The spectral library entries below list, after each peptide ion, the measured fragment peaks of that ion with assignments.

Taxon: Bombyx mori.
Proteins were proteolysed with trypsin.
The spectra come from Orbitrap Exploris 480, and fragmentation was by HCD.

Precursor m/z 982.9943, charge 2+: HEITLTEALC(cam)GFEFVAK
159.092 26, 169.134 14, 171.114 12, 175.120 39,
183.150 38, 185.057 14, 211.145 20, 218.151 21 = y2,
230.058 11, 239.115 26 = a2, 249.098 12 = b2-H2O, 267.110 72 = b2,
274.188 11, 276.066 41, 277.120 11, 302.099 38,
317.219 12 = y3, 326.173 34, 362.183 26 = b3-H2O, 363.098 23,
374.243 11, 380.194 27 = b3, 403.159 13, 409.210 18,
421.174 20, 427.219 13, 449.167 28, 463.233 18 = b4-H2O,
481.240 14 = b4, 485.253 27, 565.153 15, 578.337 23,
594.333 13 = b5, 600.279 15, 691.422 12, 710.355 13,
713.363 12, 797.419 14 = y7, 827.407 37, 889.517 49,
895.459 17 = b8, 940.492 20, 957.459 17 = y8, 965.491 13,
976.551 67, 1008.543 13 = b9, 1070.537 13 = y9, 1087.562 32,
1089.637 16, 1141.572 14 = y10, 1190.686 24, 1202.585 18,
1270.623 13 = y11, 1303.631 14, 1305.706 33, 1371.671 20 = y12,
1372.647 15 = b12, 1400.691 100, 1484.753 11 = y13, 1501.697 11 = b13,
1515.828 40, 1577.817 22, 1585.803 21 = y14, 1698.879 19 = y15
Est. probability: 99%

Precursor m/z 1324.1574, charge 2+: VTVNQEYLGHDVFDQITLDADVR
183.113 4 = b2-H2O, 201.124 7 = b2, 243.109 7 = int NQ, 274.188 100 = y2,
282.182 7 = b3-H2O, 342.177 4 = int VNQ, 372.150 8 = int NQE, 389.216 6 = y3,
414.236 5 = b4, 431.265 4, 443.226 4 = y4-NH3, 460.253 36 = y4,
471.223 5 = int VNQE, 525.269 4 = b5-NH3, 535.216 4 = int NQEY, 542.297 5 = b5,
554.261 3, 572.270 4, 575.280 15 = y5, 653.329 5 = b6-H2O,
654.313 5 = b6-NH3, 671.342 9 = b6, 688.365 9 = y6, 717.320 5,
789.411 25 = y7, 816.391 5 = b7-H2O, 817.383 4 = b7-NH3, 834.404 5 = b7,
902.493 9 = y8, 988.992 5 = y17++, 1013.526 5 = y9-NH3, 1030.555 29 = y9,
1109.527 4, 1113.573 5 = a10, 1141.565 8 = b10, 1145.581 11 = y10,
1174.567 7 = y20++, 1224.096 5 = y21++, 1256.594 13 = b11, 1280.616 3,
1292.651 20 = y11, 1306.656 5, 1315.159 8 = prec-H2O++, 1315.652 20 = prec-NH3++,
1355.665 9 = b12, 1391.722 18 = y12, 1502.739 5 = b13, 1506.748 23 = y13,
1594.758 20, 1617.763 12 = b14, 1643.811 19 = y14, 1645.776 4,
1700.836 50 = y15, 1702.776 10, 1745.829 6 = b15, 1813.920 21 = y16,
1815.879 5, 1858.901 6 = b16, 1976.986 14 = y17, 1978.962 5,
2106.077 6, 2107.029 7, 2188.074 6 = b19, 2374.128 10 = b21
Est. probability: 99%

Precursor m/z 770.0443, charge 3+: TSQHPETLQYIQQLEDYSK
159.092 67, 171.113 48, 175.119 29, 201.124 15,
204.135 25, 234.147 18 = y2, 242.153 38, 244.164 16,
249.159 18, 260.139 14, 263.140 36, 270.124 20,
271.105 14, 283.145 100, 288.137 19, 311.140 77,
332.194 42, 341.162 13, 397.211 18 = y3, 454.208 17 = b4,
488.290 31, 511.753 17 = b9++, 512.237 26 = y4, 546.311 13,
548.788 13, 593.286 15 = b10++, 635.354 29, 641.277 24 = y5,
661.335 38, 754.362 24 = y6, 763.341 13 = b7-H2O, 774.424 24,
781.350 17 = b7, 849.472 15, 865.410 18 = y7-NH3, 882.420 25 = y7,
894.435 25 = b8, 927.493 22, 928.498 43, 937.483 25,
964.510 17, 984.516 32, 985.517 81, 986.517 84,
993.459 37 = y8-NH3, 995.520 14, 1010.485 35 = y8, 1022.494 64 = b9,
1035.540 13, 1048.515 14, 1066.529 25, 1096.549 26,
1097.548 31, 1113.571 26, 1114.578 37, 1123.569 26 = y9,
1179.608 17, 1185.560 42 = b10, 1195.568 18, 1226.622 16,
1227.636 32, 1250.642 20, 1296.619 13, 1297.641 16
Est. probability: 99%

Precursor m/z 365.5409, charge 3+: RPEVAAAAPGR
115.087 18 = int AA-CO, 116.071 4, 120.081 11, 127.087 3 = int PG-CO,
129.103 34, 130.087 11, 136.076 12, 141.103 4 = int AP-CO,
143.082 16 = int AA, 147.113 17, 155.082 7 = int PG, 157.110 5 = y1-H2O,
157.134 2, 158.093 8 = y1-NH3, 165.101 48 = y3++, 169.098 4 = int AP,
172.109 6, 175.120 50 = y1, 185.166 3, 199.181 21,
200.619 4 = y4++, 214.119 4 = int AAA, 215.114 5 = y2-NH3, 227.176 4,
232.141 16 = y2, 240.135 3 = int AAP, 242.186 3, 244.166 3,
254.162 10 = b2, 258.145 6, 269.161 4, 272.172 11,
276.156 7, 288.204 2, 308.705 3, 311.180 3,
312.167 29 = y3-NH3, 312.679 4 = b6++, 329.194 100 = y3, 333.675 4,
357.220 3, 375.226 10, 382.220 3 = y4-H2O, 383.205 41 = b3,
400.232 39 = y4, 425.215 3, 454.280 13 = a4, 471.269 47 = y5,
482.274 40 = b4, 485.313 3, 503.321 22, 518.270 3,
525.317 18 = a5, 542.306 26 = y6, 553.311 55 = b5, 561.282 2,
596.353 20 = a6, 613.343 7 = y7, 616.409 17, 624.349 55 = b6,
632.295 2, 667.391 21 = a7, 695.386 38 = b7, 738.430 5
Est. probability: 99%

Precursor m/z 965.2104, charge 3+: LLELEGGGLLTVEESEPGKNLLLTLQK
199.181 100 = a2, 201.124 11 = int TV, 215.140 44 = int LT, 221.129 17,
225.124 11 = int LE-H2O, 227.103 20 = int EP, 227.176 80 = b2, 233.164 10,
240.134 14, 243.135 40 = int LE, 246.156 10, 249.122 14,
257.162 10 = y2-H2O, 258.145 12 = y2-NH3, 272.123 12, 275.172 13 = y2,
277.120 11, 280.167 10, 298.177 18, 353.222 10,
356.219 60 = b3, 374.177 17, 385.205 8, 388.257 9 = y3,
391.159 11, 482.262 9, 485.263 10 = int LELE, 489.306 18 = y4,
580.351 9, 602.382 9 = y5, 610.324 9, 733.424 9,
851.514 11, 861.444 11, 880.450 9, 892.456 9,
947.451 35, 950.037 12 = y17++, 955.975 10, 990.472 11,
1006.574 11 = y18++, 1043.543 18, 1044.572 12, 1105.506 18,
1134.562 15, 1142.667 25, 1148.654 29 = y22++, 1204.629 13,
1213.168 19 = y23++, 1218.591 13, 1224.783 43 = y11, 1269.712 10 = y24++,
1271.226 12, 1271.712 17, 1306.739 11 = b13-H2O, 1319.643 16,
1364.229 11, 1430.714 13, 1437.754 15, 1440.854 13 = y13,
1569.876 10 = y14, 1698.939 17 = y15, 1798.015 9 = y16, 1899.039 10 = y17
Est. probability: 99%